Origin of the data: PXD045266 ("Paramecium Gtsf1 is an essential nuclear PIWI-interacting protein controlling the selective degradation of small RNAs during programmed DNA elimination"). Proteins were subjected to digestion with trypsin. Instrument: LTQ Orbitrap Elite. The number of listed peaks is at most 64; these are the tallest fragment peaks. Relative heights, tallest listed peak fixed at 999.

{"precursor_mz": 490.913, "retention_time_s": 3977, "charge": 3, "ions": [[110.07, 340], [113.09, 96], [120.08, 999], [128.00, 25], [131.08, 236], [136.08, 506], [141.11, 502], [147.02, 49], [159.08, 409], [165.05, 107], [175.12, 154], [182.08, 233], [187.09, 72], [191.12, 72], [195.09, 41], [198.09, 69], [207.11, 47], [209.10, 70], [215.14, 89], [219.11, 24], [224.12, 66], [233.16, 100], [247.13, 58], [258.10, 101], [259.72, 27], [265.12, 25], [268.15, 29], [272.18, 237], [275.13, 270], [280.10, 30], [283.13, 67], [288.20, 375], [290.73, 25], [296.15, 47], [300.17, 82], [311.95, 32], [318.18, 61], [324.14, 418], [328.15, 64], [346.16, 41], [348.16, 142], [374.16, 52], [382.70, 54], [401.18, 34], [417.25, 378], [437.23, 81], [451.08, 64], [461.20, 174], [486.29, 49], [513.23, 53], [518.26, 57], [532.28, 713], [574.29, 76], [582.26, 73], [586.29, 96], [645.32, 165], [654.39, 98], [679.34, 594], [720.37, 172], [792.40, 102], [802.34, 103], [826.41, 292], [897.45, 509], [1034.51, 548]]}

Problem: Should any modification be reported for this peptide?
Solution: Yes, the peptide has deamidation on N8.

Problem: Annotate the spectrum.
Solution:
175.12,y1
288.20,y2
417.25,y3
532.28,y4
679.34,y5
826.41,y6
897.45,y7
1034.51,y8
586.29,y9++
300.17,b2
437.23,b3
574.29,b4
645.32,b5
792.40,b6
272.18,a2
191.12,int. AF-CO
209.10,int. HA
219.11,int. AF
247.13,int. HH-CO
275.13,int. HH
296.15,int. WH-CO
324.14,int. WH
346.16,int. HHA
461.20,int. WHH
110.07,immonium H
120.08,immonium F

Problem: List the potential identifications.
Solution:
#1 IWHHAFFN(+0.98)ELR, almost certain, 99%

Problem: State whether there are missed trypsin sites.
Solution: No missed sites.

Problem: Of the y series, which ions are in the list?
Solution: y1, y2, y3, y4, y5, y6, y7, y8 and y9.

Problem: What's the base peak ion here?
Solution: m/z 120.08 is identified as immonium F, representing the immonium ion of phenylalanine.